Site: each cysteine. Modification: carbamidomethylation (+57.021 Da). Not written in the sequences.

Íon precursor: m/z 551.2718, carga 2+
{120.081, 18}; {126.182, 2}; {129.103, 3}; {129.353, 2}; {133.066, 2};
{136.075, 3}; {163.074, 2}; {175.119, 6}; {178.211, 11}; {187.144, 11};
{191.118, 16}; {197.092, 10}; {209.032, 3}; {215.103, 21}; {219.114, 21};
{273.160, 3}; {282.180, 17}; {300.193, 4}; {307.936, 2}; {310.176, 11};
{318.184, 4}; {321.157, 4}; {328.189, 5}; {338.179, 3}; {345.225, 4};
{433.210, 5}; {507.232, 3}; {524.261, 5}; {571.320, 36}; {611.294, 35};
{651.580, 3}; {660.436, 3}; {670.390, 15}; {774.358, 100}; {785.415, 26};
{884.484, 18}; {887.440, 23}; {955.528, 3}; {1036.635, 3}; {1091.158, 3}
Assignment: [Acetyl]-ATLYSWYR
Confidence in the match: 99%
Mods: acetylation on the N-terminus | Theoretical neutral mass: 1100.5291 Da | Cleavages seen: 6 of 7 | Protein match: Elongation of very long chain fatty acids protein (LOC113502299, A0A7E5WGW9) | Organism: Trichoplusia ni | Order not shown by the fragments: A1-T2
Fragment ions: y1 (175.12), y2 (338.18), y3 (524.26), y4 (611.29), y5 (774.36), y6 (887.44), b2 (215.10), b3 (328.19), y2-NH3 (321.16), y3-NH3 (507.23), b2-H2O (197.09), b3-H2O (310.18), a3 (300.19), immonium Y (136.08)

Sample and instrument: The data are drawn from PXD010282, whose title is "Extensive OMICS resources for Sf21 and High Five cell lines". The study covers Spodoptera frugiperda and Trichoplusia ni. Sample details: strain: High Five; material: cells; extract: tryptic peptides, high pH reversed-phase prefractionated; method: MaxQuant Andromeda peak list, HCD FTMS. The digesting enzyme was trypsin. Fragments with a clear isotope pattern were recalculated as singly charged ions.